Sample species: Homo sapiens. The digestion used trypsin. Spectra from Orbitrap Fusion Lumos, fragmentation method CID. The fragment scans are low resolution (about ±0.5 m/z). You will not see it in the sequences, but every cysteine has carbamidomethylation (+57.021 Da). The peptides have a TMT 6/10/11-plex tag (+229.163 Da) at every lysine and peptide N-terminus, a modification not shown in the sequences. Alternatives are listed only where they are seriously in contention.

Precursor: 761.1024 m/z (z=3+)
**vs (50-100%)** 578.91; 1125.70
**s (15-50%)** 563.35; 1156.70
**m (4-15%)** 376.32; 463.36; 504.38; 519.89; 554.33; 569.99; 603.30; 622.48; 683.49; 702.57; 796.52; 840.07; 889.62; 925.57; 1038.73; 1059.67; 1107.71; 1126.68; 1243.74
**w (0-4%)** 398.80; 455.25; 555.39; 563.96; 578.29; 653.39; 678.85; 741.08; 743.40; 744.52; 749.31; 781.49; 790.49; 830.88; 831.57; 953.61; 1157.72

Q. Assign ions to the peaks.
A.
376.32 → y_1 +K
504.38 → y_2 +Q
702.57 → y_4 +VV
831.57 → y_5 +E
1059.67 → y_7 +PM
1156.70 → y_8 +P
578.91 → y_8^2
1243.74 → y_9 +S
622.48 → y_9^2
678.85 → y_10^2 +L
683.49 → b_4
796.52 → b_5 +I
925.57 → b_6 +E
463.36 → b_6^2
1038.73 → b_7 +L
519.89 → b_7^2
1125.70 → b_8 +S
563.35 → b_8^2
790.49 → b_12^2
840.07 → b_13^2 +V
889.62 → b_14^2 +V
569.99 → y_8-18^2
1107.71 → b_8-18
554.33 → b_8-18^2
781.49 → b_12-18^2
1126.68 → b_8 13C
1157.72 → y_8 13C

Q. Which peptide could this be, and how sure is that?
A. EPVQIELSPPMEVVQK, almost certain

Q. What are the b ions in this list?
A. b4, b5, b6, b7, b8, b12, b13 and b14.